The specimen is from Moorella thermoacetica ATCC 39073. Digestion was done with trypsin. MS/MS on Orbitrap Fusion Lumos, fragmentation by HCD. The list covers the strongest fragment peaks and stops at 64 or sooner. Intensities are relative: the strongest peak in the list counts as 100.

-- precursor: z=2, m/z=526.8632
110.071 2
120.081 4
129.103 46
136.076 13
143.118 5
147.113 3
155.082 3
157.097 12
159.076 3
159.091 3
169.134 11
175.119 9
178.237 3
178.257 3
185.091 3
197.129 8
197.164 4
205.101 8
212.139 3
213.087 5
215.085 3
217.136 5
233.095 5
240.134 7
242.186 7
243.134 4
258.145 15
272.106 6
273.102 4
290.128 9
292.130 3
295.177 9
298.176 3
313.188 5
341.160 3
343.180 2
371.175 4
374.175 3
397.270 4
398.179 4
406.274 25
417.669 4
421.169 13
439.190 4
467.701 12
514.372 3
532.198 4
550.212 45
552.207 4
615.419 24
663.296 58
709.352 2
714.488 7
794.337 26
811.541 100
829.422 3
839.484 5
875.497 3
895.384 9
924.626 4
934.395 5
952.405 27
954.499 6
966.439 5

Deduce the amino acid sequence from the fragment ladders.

The precursor at m/z 526.8632 with charge 2+ has a neutral mass of 1051.712 Da.

y ladder (C-terminus first), start = water + proton (19.018):
y1 175.119: +156.101 = R
y 514.372: +339.253 = an open gap
y 615.419: +101.047 = T
y 714.488: +99.069 = V
y 811.541: +97.053 = P
y 924.626: +113.085 = L/I
Spacing between the final y ion and MH+: 128.09 = K

From these steps alone: KLPVT[gap 339.253]R. L is written for L/I.

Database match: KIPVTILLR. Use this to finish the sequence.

The gap of 339.253 is ILL, calculated 339.252.
The whole peptide comes to 1051.712 Da, against 1051.712 measured.

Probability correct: 0.99
Fragment assignments:
* 175.119 = y1
* 514.372 = y4
* 615.419 = y5
* 714.488 = y6
* 811.541 = y7
* 406.274 = y7++
* 924.626 = y8
* 242.186 = b2
* 397.270 = y7-H2O++
* 298.176 = int PVT